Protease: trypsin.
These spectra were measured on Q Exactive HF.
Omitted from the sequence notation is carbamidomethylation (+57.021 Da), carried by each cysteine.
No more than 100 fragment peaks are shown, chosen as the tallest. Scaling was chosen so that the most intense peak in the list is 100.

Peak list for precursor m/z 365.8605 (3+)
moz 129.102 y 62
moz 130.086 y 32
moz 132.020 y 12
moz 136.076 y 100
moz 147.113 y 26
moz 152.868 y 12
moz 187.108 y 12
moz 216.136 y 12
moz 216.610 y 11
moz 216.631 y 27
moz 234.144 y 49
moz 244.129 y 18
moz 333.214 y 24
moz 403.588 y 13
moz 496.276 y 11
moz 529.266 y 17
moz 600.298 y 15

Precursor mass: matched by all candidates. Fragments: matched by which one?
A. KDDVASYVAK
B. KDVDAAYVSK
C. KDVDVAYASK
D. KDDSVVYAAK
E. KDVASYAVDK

Answer B: KDVDAAYVSK.

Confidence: 0.99
Labelled peaks:
- 129.10: y1-H2O
- 130.09: y1-NH3
- 136.08: imm(Y)
- 147.11: y1
- 187.11: internal VS
- 216.14: a2
- 234.14: y2
- 244.13: b2
- 333.21: y3
- 496.28: y4
- 529.27: b5
- 600.30: b6